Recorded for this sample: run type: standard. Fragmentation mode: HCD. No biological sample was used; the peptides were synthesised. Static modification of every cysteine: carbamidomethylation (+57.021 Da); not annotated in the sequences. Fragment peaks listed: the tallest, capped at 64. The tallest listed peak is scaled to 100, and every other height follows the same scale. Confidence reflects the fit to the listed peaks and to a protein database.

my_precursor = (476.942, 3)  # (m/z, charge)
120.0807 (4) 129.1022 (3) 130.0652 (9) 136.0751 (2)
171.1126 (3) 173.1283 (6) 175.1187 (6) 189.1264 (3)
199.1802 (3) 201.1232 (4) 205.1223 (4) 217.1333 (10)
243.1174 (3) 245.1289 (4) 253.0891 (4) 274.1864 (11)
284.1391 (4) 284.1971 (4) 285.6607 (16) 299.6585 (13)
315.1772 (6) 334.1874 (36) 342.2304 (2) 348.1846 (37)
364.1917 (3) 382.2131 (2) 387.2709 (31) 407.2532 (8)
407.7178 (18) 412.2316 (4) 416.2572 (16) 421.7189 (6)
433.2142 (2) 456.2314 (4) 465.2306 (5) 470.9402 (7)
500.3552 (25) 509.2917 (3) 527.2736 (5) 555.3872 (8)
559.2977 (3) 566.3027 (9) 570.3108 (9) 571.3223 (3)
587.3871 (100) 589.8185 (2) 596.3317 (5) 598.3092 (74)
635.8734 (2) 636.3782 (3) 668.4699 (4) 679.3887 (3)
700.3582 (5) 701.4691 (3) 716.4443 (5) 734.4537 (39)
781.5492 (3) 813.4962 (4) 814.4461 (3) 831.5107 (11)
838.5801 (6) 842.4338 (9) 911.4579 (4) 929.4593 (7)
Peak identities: 175.1187 = y1 +R | 274.1864 = y2 +V | 387.2709 = y3 +L | 500.3552 = y4 +L | 587.3871 = y5 +S | 734.4537 = y6 +F | 831.5107 = y7 +P | 416.2572 = y7^2 | 509.2917 = y8^2 +W | 635.8734 = y10^2 +RP | 679.3887 = y11^2 +S | 315.1772 = b3 +ASR | 412.2316 = b4 +P | 598.3092 = b5 +W | 299.6585 = b5^2 | 348.1846 = b6^2 +P | 842.4338 = b7 +F | 421.7189 = b7^2 | 929.4593 = b8 +S | 465.2306 = b8^2 | 716.4443 = y6-18 | 813.4962 = y7-18 | 407.2532 = y7-18^2 | 911.4579 = b8-18 | 456.2314 = b8-18^2 | 570.3108 = a5 | 470.9402 = precursor-18^3 | 173.1283 = SL-28 internal | 201.1232 = SL internal | 217.1333 = PF-28 internal | 245.1289 = PF internal | 284.1391 = PW internal | 527.2736 = SRPW internal | 120.0807 = Imm-F | 636.3782 = y10^2 isotope
What it could be:
1) ASRPWPFSLLVR (99%)
Modifications: none | Calculated monoisotopic mass: 1427.8038 Da | Observed mass: 1427.804 Da | Order taken from the database: none